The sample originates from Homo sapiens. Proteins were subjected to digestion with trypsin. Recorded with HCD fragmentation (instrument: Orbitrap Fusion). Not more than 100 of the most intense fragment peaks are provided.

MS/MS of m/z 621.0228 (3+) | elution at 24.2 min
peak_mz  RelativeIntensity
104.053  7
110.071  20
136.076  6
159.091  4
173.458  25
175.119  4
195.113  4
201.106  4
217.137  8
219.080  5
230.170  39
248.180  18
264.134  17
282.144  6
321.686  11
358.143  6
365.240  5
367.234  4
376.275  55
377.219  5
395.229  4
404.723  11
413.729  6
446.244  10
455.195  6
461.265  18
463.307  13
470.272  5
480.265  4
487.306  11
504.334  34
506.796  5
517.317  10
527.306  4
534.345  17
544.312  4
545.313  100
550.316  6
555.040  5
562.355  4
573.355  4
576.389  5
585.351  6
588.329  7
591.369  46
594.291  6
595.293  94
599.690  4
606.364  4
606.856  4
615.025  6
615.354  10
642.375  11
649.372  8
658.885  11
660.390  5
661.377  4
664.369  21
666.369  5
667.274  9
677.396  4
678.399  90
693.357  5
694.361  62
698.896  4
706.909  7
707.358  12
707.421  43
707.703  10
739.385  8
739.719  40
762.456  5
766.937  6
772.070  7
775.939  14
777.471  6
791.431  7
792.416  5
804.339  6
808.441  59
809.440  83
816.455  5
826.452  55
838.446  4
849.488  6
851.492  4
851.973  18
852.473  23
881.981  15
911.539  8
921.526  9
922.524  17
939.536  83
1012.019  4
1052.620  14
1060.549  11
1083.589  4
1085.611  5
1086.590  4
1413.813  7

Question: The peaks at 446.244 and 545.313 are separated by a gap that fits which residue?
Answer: Here the gap is 99.069, a match for valine (V) with its residue mass of 99.068.

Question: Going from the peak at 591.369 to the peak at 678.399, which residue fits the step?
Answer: The two peaks differ by 87.030; this matches serine (S), residue mass 87.032.

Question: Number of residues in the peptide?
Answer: Number of residues: 13.

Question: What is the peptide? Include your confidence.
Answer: [+229.1629]-ESVPPSIIMSSQK[+229.1629] [99%]

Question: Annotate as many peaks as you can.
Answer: 376.275 (y1); 504.334 (y2); 591.369 (y3); 678.399 (y4); 809.440 (y5); 922.524 (y6); 446.244 (b2); 545.313 (b3); 826.452 (b6); 939.536 (b7); 1052.620 (b8); 487.306 (y2-NH3); 573.355 (y3-H2O); 660.390 (y4-H2O); 661.377 (y4-NH3); 791.431 (y5-H2O); 792.416 (y5-NH3); 527.306 (b3-H2O); 808.441 (b6-H2O); 921.526 (b7-H2O); 517.317 (a3); 911.539 (a7); 615.025 (p-H2O 3+); 195.113 (internal-PP); 219.080 (internal-MS); 264.134 (internal-PPS-H2O); 282.144 (internal-PPS); 395.229 (internal-PPSI); 104.053 (imm(M)); 230.170 (cleaved tag); 615.354 (p-H2O 3+ iso1)

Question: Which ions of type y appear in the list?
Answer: y1, y2, y3, y4, y5 and y6.

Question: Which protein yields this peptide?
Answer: NADH dehydrogenase [ubiquinone] 1 alpha subcomplex subunit 7 (NDUFA7, O95182), residues 62 to 74.

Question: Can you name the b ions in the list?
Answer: b2, b3, b6, b7 and b8.